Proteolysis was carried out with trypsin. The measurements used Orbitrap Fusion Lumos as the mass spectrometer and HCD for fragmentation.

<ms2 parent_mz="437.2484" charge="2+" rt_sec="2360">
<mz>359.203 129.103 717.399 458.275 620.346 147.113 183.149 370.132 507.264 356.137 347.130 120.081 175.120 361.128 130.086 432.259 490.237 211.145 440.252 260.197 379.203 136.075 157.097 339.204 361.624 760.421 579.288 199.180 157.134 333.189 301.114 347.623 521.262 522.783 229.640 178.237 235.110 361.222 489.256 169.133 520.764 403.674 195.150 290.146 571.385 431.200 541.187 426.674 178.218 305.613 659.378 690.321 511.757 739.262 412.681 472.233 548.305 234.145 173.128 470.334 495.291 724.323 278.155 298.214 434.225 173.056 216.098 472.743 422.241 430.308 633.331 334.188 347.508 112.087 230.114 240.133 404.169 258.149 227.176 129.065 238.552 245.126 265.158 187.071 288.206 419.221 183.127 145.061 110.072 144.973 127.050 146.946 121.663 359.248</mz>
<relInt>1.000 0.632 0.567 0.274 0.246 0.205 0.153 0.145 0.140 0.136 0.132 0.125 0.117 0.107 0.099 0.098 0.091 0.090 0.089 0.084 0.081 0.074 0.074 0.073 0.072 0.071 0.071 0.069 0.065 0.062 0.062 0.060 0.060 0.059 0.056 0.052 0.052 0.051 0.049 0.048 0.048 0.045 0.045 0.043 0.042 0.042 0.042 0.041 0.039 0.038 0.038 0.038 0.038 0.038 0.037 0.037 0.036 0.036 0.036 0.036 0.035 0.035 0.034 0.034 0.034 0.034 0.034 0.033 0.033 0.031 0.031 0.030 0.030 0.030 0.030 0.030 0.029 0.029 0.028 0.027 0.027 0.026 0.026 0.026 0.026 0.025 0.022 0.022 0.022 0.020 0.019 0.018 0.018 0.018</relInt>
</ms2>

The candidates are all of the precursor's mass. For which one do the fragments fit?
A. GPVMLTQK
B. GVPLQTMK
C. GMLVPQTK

B

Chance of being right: 99%
Assigned peaks: y6++ = 359.203; a2 = 129.103; y6 = 717.399; y5 = 620.346; y1 = 147.113; internal PL-CO = 183.149; y4 = 507.264; y1-NH3 = 130.086; y4-NH3 = 490.237; internal PL = 211.145; internal PLQT = 440.252; y3 = 379.203; b2 = 157.097; internal PLQ = 339.204; y4-H2O = 489.256; b5 = 495.291; y2 = 278.155; internal QT = 230.114; y4-H2O++ = 245.126